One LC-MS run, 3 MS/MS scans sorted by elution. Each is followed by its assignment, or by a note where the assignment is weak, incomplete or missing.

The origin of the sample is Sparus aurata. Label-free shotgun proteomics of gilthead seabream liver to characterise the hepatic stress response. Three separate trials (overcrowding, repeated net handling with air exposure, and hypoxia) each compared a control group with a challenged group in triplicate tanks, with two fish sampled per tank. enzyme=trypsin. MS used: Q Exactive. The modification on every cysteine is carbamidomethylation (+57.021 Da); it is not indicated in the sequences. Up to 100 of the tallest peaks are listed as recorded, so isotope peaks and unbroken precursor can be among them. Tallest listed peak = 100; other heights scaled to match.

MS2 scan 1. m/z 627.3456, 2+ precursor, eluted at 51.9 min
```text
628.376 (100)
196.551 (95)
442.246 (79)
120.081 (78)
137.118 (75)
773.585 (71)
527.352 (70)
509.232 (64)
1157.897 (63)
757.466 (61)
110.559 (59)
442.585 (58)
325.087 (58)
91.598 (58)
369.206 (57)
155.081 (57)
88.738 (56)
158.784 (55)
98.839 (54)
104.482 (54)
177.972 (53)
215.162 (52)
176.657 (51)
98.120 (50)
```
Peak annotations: 369.21 y3 | 442.25 b4
Leading candidate: GERVILESGHR as its M+1 isotope (confidence 0.25); or something unlisted (confidence 0.75)

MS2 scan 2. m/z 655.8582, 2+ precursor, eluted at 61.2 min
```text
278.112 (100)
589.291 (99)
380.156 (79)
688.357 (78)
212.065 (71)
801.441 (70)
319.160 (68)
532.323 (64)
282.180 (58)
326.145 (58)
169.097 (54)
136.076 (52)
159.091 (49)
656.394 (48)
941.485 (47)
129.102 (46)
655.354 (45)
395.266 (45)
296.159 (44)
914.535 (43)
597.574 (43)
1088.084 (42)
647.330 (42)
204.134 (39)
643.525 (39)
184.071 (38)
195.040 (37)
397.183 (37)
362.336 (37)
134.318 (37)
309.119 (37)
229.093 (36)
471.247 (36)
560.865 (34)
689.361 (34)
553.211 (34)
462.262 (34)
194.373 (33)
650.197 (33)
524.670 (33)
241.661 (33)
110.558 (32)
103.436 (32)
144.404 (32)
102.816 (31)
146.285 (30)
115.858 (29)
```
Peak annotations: 129.10 y1-H2O | 204.13 y2 | 212.07 b2-NH3 | 229.09 b2 | 282.18 PAI internal | 309.12 b3-NH3 | 319.16 y3 | 326.15 b3 | 380.16 b4-NH3 | 395.27 PAIL internal | 397.18 b4 | 589.29 y6 | 688.36 y7 | 689.36 y7 iso1 | 801.44 y8 | 914.54 y9
Leading candidate: NNPAILVVGNN[Deamidated]GK (confidence 0.98)
Modifications: deamidation on N11
Chemical formula: C56H95N17O19
Intensity explained: 41%
Residues the ladder does not order: V8-N10, G12-K13

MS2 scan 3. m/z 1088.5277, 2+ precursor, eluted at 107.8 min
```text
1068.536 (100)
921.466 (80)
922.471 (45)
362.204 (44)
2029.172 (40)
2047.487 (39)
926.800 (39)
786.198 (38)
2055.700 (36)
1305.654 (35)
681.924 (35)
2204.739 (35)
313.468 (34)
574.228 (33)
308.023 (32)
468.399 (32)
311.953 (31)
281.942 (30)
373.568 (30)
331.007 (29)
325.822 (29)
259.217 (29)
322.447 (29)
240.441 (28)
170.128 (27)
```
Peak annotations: 362.20 y3 | 574.23 b5 | 921.47 y8 | 922.47 y8 iso1 | 1068.54 y9
Leading candidate: YSGHETATFIFPSVEFSQK as its M+1 isotope (confidence 0.60); or something unlisted (confidence 0.40)